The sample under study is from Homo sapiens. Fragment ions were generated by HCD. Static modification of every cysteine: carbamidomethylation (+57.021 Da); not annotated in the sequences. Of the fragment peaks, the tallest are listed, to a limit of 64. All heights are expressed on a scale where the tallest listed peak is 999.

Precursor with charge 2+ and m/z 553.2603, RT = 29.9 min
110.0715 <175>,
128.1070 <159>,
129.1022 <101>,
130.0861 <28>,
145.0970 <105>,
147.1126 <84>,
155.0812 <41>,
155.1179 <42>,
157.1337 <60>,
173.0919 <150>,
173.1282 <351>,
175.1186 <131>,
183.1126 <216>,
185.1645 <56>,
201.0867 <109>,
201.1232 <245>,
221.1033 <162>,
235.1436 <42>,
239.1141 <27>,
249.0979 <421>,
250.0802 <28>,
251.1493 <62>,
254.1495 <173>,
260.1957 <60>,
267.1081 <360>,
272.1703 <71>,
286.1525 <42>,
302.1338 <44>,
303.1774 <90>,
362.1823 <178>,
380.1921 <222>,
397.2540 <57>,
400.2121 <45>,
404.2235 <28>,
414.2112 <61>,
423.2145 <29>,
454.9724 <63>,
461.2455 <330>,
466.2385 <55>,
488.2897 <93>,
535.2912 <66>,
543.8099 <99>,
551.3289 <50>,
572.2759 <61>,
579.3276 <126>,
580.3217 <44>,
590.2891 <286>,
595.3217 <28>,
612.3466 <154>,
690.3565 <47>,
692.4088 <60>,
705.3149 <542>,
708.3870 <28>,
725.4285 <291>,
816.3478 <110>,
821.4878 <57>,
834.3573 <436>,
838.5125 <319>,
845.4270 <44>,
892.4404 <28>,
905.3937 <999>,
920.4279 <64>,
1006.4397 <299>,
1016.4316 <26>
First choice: VTAEDEGTQR
Est. probability: 99%
Calculated monoisotopic mass: 1104.5047 Da
Matched intensity: 53%
Backbone bonds with an ion: 9 of 9
Measured neutral mass: 1104.506 Da
Fragment ions: y1 175.1186, y2 303.1774, y3 404.2235, y4 461.2455, y5 590.2891, y6 705.3149, y7 834.3573, y8 905.3937, y9 1006.4397, b2 201.1232, y2-NH3 286.1525, y5-H2O 572.2759, y7-H2O 816.3478, b2-H2O 183.1126, b3-H2O 254.1495, a2 173.1282, internal-TA-CO 145.0970, internal-TA-H2O 155.0812, internal-TA 173.0919, internal-AE 201.0867, internal-TAE 302.1338